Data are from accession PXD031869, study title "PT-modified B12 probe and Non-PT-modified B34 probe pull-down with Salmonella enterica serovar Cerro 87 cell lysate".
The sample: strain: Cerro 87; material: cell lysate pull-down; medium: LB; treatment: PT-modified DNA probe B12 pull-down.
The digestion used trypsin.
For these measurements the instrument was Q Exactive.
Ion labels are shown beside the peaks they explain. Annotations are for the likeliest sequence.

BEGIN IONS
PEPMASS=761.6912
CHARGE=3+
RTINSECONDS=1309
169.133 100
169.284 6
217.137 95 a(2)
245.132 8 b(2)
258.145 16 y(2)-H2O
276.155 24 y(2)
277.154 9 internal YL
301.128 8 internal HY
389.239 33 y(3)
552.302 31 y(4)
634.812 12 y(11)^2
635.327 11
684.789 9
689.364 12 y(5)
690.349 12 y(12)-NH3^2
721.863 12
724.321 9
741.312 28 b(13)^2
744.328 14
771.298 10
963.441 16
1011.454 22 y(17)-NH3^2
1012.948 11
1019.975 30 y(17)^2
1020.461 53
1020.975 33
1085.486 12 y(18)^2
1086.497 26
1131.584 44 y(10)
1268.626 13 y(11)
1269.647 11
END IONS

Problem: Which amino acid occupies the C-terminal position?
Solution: K (lysine).

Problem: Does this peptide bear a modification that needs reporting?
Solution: No, nothing to report.

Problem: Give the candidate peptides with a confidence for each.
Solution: IMNDEHFQHGGTNIHYLEK (prob. 99%)

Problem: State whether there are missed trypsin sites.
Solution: Missed cleavages: none.

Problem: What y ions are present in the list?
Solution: y2, y3, y4, y5, y10, y11, y17 and y18.

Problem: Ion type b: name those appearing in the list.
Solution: b2 and b13.